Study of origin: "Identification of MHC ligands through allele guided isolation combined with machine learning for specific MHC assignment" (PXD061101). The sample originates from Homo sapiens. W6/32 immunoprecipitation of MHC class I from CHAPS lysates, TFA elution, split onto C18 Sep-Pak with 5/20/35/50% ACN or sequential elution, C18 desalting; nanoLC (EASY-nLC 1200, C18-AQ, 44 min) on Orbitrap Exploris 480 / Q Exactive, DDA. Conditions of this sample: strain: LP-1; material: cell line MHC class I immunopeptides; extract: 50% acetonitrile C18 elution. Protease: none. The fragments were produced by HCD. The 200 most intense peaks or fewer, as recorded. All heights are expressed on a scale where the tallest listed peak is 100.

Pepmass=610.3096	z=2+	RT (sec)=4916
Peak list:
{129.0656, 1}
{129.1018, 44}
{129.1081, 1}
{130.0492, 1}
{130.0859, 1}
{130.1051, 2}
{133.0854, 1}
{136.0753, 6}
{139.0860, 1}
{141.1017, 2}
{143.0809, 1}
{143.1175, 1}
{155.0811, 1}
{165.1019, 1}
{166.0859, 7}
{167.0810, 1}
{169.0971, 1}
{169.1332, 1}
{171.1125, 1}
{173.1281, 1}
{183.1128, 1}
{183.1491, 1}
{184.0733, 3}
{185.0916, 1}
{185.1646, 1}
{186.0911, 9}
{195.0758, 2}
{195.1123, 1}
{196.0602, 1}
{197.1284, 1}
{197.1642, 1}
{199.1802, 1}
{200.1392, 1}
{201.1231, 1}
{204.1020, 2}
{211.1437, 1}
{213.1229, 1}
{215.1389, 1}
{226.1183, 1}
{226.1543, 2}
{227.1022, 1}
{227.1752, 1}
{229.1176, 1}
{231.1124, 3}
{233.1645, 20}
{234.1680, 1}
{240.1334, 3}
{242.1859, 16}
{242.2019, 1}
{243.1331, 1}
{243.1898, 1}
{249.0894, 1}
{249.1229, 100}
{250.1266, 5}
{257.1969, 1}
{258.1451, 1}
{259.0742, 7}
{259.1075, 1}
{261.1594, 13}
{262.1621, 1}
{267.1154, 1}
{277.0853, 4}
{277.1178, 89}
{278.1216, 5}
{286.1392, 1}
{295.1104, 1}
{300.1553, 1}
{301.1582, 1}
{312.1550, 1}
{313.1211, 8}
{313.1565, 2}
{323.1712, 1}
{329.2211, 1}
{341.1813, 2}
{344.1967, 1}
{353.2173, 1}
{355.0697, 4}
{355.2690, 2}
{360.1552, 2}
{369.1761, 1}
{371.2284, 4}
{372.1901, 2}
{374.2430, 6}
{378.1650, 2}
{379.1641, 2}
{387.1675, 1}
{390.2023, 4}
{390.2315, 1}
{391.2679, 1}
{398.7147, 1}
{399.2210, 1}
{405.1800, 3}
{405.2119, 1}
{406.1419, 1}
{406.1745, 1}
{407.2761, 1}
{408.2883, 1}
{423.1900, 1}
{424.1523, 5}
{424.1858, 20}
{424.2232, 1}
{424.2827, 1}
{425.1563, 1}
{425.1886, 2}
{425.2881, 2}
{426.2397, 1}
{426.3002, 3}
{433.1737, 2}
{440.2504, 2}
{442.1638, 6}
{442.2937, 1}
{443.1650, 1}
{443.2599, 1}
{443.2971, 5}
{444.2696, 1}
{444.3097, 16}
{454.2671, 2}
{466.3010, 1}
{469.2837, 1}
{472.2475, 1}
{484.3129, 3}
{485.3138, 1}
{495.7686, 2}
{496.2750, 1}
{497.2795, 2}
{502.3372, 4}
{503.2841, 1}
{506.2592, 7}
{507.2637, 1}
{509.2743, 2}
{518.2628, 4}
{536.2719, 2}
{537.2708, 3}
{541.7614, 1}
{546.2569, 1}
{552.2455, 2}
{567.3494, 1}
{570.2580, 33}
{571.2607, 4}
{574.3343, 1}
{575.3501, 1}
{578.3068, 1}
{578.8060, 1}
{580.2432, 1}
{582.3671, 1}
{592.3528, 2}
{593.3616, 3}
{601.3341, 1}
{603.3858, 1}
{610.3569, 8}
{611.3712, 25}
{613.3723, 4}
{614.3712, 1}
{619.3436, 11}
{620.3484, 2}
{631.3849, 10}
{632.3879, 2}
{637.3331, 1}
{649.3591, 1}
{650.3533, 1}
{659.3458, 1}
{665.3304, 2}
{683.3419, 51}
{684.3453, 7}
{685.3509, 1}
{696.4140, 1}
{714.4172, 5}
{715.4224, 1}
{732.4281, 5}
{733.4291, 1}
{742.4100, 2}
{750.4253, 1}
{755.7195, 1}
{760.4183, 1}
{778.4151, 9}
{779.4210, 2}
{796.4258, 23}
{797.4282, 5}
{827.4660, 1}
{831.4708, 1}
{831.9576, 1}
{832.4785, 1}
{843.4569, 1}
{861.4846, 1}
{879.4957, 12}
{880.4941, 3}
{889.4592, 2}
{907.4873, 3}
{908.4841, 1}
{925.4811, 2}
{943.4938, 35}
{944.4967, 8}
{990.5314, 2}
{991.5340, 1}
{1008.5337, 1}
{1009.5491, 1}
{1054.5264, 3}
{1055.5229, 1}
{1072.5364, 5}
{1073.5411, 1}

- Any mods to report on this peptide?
  Yes. What should be reported: oxidation on M8.

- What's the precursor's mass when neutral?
  1218.605 Da = 2 × (m/z − 1.00728).

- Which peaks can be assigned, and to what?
  y1 +F = 166.0859 | y2 +M(ox) = 313.1211 | y3 +E = 442.1638 | y4 +K = 570.2580 | y5 +L = 683.3419 | y6 +I = 796.4258 | y6(2+) = 398.7147 | y7 +F = 943.4938 | y7(2+) = 472.2475 | y8 +E = 1072.5364 | b2 +FE = 277.1178 | b3 +F = 424.1858 | b4 +I = 537.2708 | b5 +L = 650.3533 | b7 +KE = 907.4873 | b8 +M(ox) = 1054.5264 | y2-H2O = 295.1104 | y3-CH4SO = 378.1650 | y3-H2O = 424.1523 | y4-CH4SO = 506.2592 | y4-H2O = 552.2455 | y5-CH4SO = 619.3436 | y5-H2O = 665.3304 | y6-CH4SO = 732.4281 | y6-H2O = 778.4151 | y6-NH3(2+) = 390.2023 | y7-H2O = 925.4811 | y7-CH4SO(2+) = 440.2504 | y8-CH4SO = 1008.5337 | b2-H2O = 259.1075 | b3-H2O = 406.1745 | b8-CH4SO = 990.5314 | a2 = 249.1229 | a4 = 509.2743 | a7 = 879.4957 | prec-CH4SO(2+) = 578.3068 | internal IL-CO = 199.1802 | internal IL = 227.1752 | internal FI-CO = 233.1645 | internal KE-H2O = 240.1334 | internal LK = 242.1859 | internal EM(ox)-CO = 249.0894 | internal KE = 258.1451 | internal EM(ox)-H2O = 259.0742 | internal FI = 261.1594 | internal EM(ox) = 277.0853 | internal LKE-H2O = 353.2173 | internal ILK = 355.2690 | internal LKE = 371.2284 | internal FIL = 374.2430 | internal KEM(ox)-H2O = 387.1675 | internal KEM(ox) = 405.1800 | internal ILKE = 484.3129 | internal FILK = 502.3372 | internal EFIL = 503.2841 | internal LKEM(ox) = 518.2628 | internal FI-CO iso1 = 234.1680 | internal LK iso1 = 243.1898 | a2 iso1 = 250.1266 | internal FI iso1 = 262.1621 | b2 iso1 = 278.1216 | y3 iso1 = 443.1650 | internal ILKE iso1 = 485.3138 | y4-CH4SO iso1 = 507.2637 | y4 iso1 = 571.2607 | prec-CH4SO(2+) iso1 = 578.8060 | y5-CH4SO iso1 = 620.3484 | y5 iso1 = 684.3453 | y5 iso2 = 685.3509 | y6-CH4SO iso1 = 733.4291 | y6-H2O iso1 = 779.4210 | y6 iso1 = 797.4282 | a7 iso1 = 880.4941 | b7 iso1 = 908.4841 | y7 iso1 = 944.4967 | b8-CH4SO iso1 = 991.5340 | b8 iso1 = 1055.5229 | y8 iso1 = 1073.5411

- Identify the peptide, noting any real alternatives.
  FEFILKEM(ox)F (very strong)

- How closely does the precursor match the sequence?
  Calculated m/z 610.3070 implies an error of +4.2 ppm.

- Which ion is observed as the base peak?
  The ion observed at m/z 249.1229 is a2. It represents the first 2 residues (FE), charge 1+, minus CO.